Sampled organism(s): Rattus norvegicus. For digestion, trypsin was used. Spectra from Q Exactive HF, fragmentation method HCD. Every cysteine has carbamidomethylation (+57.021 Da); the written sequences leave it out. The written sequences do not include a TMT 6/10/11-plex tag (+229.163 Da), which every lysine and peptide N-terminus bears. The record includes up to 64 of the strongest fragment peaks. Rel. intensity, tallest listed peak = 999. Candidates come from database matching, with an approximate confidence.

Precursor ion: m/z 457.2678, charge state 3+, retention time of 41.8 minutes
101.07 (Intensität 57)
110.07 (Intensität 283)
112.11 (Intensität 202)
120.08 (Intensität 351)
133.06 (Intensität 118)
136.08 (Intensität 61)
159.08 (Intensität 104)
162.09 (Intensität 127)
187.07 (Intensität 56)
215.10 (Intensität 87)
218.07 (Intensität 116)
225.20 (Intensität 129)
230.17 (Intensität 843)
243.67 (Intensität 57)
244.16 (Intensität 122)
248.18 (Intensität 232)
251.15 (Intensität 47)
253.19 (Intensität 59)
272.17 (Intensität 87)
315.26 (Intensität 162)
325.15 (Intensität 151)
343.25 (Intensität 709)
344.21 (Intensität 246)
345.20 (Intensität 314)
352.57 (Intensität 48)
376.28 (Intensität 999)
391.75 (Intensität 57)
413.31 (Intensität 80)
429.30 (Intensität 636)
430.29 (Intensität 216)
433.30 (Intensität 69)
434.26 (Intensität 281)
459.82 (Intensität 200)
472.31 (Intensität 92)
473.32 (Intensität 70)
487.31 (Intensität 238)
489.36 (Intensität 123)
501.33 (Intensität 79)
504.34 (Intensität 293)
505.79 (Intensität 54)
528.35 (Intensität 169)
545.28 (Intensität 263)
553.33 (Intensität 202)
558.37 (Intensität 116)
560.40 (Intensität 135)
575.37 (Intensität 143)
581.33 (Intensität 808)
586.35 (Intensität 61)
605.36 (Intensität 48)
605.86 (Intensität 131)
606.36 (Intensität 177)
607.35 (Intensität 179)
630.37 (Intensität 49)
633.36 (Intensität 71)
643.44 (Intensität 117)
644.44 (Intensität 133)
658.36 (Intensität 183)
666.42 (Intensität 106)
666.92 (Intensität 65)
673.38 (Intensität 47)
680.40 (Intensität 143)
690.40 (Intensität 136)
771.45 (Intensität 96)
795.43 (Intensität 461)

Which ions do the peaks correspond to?
101.07 Imm-Q, 120.08 Imm-F, 230.17 cleaved tag, 244.16 y(2)-17^2, 376.28 y(1), 434.26 b(2), 487.31 y(2)-17, 504.34 y(2), 553.33 a(3), 575.37 y(3), 581.33 b(3), 680.40 b(4), 690.40 y(4), 795.43 b(5)

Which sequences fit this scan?
FGFVDAQK, 99%

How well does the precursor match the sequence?
Calculated m/z: 457.2675; error: +0.6 ppm.

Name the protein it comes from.
Pre-mRNA-processing-splicing factor 8 (Prpf8, G3V6H2), residues 51 to 58.

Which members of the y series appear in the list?
y1, y2, y3 and y4.

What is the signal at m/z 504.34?
Identity of m/z 504.34: y(2) - the last 2 residues (QK), charge 1+.